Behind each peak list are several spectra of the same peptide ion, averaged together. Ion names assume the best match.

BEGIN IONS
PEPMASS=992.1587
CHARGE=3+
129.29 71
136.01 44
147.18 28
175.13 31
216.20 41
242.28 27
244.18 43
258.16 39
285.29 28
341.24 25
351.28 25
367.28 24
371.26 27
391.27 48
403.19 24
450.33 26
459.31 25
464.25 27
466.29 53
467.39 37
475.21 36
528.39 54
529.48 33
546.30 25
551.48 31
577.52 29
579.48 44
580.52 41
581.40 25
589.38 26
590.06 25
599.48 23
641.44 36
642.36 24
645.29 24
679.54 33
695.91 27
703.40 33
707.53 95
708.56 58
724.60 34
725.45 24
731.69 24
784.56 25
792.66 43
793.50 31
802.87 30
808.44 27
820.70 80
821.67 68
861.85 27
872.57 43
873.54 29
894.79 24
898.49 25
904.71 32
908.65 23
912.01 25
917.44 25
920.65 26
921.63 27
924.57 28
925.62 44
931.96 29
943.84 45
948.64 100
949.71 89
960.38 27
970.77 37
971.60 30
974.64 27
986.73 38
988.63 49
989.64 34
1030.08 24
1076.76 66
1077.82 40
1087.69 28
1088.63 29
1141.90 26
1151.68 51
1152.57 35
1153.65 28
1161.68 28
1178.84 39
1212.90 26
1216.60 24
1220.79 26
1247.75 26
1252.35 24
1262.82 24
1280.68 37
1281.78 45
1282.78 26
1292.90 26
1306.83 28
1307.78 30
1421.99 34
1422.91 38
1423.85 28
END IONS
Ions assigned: 948.64 = b8+ | 707.53 = b6+ | 820.70 = b7+ | 129.29 = a1+ | 528.39 = y4+ | 466.29 = b4+ | 1151.68 = y9+ | 988.63 = y8+ | 391.27 = y3+ | 943.84 = b24+++ | 579.48 = b5+ | 136.01 = imm. Y | 244.18 = y2+ | 1178.84 = b10+ | 1422.91 = b12+ | 1280.68 = y10+ | 641.44 = y5+ | 1152.57 = y9+ isotope | 989.64 = y8+ isotope | 1307.78 = b11+ | 147.18 = y1+ | 1423.85 = b12+ isotope | 1161.68 = b10-NH3+ | 1292.90 = b22++ | 920.65 = a8+ | 459.31 = y7++ | 590.06 = b10++ | 917.44 = y7+ | 731.69 = b13-H2O++ | 367.28 = b3+
Best candidate: RPLVLQLQQ[+0.9840]TEDGSQEYAEFLHM[+15.9949]PK
Probability: 35%
Other candidates: RPLVLQLQ[+0.9840]QTEDGSQEYAEFLHM[+15.9949]PK (prob. 25%); RPLVLQLQQTEDGSQ[+0.9840]EYAEFLHM[+15.9949]PK (prob. 20%); RPLVLQ[+0.9840]LQQTEDGSQEYAEFLHM[+15.9949]PK (prob. 15%)
Localization is not certain.

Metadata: The biological material was derived from Zea mays. Fragmentation mode: HCD. Expect fragment mass errors of up to 0.5 m/z.